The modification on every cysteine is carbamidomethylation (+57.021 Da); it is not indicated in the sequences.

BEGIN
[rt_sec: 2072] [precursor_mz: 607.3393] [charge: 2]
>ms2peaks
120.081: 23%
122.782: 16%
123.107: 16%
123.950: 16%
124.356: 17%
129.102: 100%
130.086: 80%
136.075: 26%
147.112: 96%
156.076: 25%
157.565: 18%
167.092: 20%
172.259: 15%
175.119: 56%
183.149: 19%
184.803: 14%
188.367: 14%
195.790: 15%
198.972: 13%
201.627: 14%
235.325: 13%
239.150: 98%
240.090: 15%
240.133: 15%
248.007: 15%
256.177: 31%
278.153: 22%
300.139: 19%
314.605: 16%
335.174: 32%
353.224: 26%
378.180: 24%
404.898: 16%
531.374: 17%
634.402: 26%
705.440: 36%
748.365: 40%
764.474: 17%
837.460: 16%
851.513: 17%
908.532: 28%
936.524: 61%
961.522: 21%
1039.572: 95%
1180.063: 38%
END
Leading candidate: VRPLPAASSGMK (confidence 0.99)
Mods: none | Chemical formula: C52H92N16O15S | Calculated monoisotopic mass: 1212.6649 Da | Precursor mass error: -0.7 ppm | Explained intensity: 49% | Backbone bonds with an ion: 7 of 11 | Protein match: Cytospin-B (SPECC1, Q5M775) | Species: Homo sapiens | Measured neutral mass: 1212.664 Da | Stretches of unproven order: V1-R2, P3-L4, P5-A6
Fragment matches:
147.11: y1 +K
278.15: y2 +M
335.17: y3 +G
748.37: y8
256.18: b2 +VR
634.40: b6
705.44: b7 +A
936.52: b10 +SSG
129.10: y1-H2O
130.09: y1-NH3
239.15: b2-NH3
908.53: a10
240.13: int(PAA)

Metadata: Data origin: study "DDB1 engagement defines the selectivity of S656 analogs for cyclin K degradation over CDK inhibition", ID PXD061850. Material from Homo sapiens was analysed. Conditions of this sample: strain: OCI-AML5; material: cells. Cleavage enzyme: trypsin. For these measurements the instrument was Q Exactive HF and fragmentation was done by HCD.